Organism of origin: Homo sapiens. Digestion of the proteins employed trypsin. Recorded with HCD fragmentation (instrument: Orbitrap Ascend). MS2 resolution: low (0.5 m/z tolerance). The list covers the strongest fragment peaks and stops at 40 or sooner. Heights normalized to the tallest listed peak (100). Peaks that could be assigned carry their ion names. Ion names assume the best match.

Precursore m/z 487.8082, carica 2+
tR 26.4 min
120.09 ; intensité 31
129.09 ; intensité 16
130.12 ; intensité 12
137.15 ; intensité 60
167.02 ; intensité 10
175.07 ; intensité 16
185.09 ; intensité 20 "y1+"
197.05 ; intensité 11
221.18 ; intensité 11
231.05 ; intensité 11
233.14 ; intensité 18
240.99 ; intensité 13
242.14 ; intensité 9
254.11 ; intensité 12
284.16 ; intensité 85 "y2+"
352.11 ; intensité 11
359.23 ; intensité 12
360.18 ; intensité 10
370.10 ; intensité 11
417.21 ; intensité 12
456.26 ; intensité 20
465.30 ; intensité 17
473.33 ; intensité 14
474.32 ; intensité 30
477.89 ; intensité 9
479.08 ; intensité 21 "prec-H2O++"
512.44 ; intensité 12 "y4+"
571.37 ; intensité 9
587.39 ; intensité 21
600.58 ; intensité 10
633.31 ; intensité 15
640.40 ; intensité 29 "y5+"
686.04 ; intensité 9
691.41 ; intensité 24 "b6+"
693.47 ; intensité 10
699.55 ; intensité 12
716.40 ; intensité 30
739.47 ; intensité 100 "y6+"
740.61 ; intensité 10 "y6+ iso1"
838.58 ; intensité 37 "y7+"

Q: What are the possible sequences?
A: K[Label:13C(6)15N(2)]VVQLDVR[Label:13C(6)15N(4)]
ID confidence: 99%

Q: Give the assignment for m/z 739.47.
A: mz=739.47; ion=y6+; description=the last 6 residues (VQLDVR), charge 1+